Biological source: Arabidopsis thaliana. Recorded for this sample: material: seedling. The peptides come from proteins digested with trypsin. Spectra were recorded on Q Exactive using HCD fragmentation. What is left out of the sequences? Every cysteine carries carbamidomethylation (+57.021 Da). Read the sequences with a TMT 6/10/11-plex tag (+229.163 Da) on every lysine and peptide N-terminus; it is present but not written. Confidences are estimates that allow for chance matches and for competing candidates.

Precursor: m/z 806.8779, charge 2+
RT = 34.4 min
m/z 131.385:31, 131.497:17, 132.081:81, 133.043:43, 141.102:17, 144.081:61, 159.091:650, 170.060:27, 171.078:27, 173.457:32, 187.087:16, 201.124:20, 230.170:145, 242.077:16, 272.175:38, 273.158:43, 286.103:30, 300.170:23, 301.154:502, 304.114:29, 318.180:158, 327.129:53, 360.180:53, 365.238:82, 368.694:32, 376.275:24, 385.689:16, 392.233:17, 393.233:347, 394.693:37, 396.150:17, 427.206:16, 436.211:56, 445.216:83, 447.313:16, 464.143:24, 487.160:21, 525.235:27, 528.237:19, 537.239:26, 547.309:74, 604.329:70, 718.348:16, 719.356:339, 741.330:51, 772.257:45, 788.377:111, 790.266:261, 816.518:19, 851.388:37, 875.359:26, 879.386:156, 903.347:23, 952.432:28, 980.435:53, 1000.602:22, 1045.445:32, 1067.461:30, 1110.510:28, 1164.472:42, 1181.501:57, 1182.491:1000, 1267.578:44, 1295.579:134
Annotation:
318.180: y2 +WI
393.233: b1 +Y
547.309: b3 +PG
604.329: b4 +G
719.356: b5 +D
879.386: b6 +C
980.435: b7 +T
1067.461: b8 +S
1182.491: b9 +D
1295.579: b10 +I
300.170: y2-H2O
1164.472: b9-H2O
365.238: a1
851.388: a6
1267.578: a10
286.103: internal TSD-H2O
304.114: internal TSD
327.129: internal PGGD
464.143: internal DCTS
487.160: internal PGGDC
133.043: Imm-C(cam)
159.091: Imm-W
230.170: cleaved tag
Putative peptide: YPGGDCTSDIWI
Reliability: 0.99
Theoretical neutral mass: 1611.7442 Da; Precursor mass error: -1.8 ppm; Matched intensity: 63%; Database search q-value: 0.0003; Measured neutral mass: 1611.741 Da; Order not fixed by the main ion series: P2-G3, W11-I12